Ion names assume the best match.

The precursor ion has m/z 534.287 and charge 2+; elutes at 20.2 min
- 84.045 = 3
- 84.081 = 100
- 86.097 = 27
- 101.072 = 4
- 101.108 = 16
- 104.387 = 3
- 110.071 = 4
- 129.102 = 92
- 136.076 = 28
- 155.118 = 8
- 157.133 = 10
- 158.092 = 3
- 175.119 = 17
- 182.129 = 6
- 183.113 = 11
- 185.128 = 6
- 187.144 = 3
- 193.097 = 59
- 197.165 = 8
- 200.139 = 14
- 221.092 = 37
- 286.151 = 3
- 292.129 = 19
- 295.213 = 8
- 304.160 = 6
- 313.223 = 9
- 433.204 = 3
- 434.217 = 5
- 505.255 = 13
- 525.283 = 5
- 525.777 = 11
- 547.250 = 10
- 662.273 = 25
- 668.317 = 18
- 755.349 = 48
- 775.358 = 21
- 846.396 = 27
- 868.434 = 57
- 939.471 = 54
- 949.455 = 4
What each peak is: 175.119: y1+, 434.217: y3+, 505.255: y4+, 668.317: y5+, 755.349: y6+, 868.434: y7+, 939.471: y8+, 200.139: b2+, 313.223: b3+, 158.092: y1-NH3+, 286.151: y2-NH3+, 182.129: b2-H2O+, 183.113: b2-NH3+, 295.213: b3-H2O+, 101.108: a1+, 525.283: prec-H2O++, 525.777: prec-NH3++, 157.133: internal AL-CO, 185.128: internal AL, 84.045: immonium Q-NH3, 84.081: immonium K-NH3, 86.097: immonium L/I, 101.072: immonium Q, 136.076: immonium Y
Call: KALSYAMQR (prob. 0.99)
Modifications: none
Formula: C46H78N14O13S
Calculated monoisotopic mass: 1066.5593 Da
Share of listed intensity explained: 59%
Bonds covered: 7 of 8
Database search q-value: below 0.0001
Residues the ladder does not order: M7-Q8
Likely also present: GYALDNEER, 2+, precursor 533.74. Ions: 221.092: b2+, 292.129: b3+, 304.160: y2+, 433.204: y3+, 547.250: y4+, 662.273: y5+, 775.358: y6+, 846.396: y7+

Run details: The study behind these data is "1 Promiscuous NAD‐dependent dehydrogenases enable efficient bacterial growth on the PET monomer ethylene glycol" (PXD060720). The sample comes from Paracoccus denitrificans SD1. Digestion: trypsin. Instrument used: Orbitrap Exploris 480. Fragmentation used: HCD.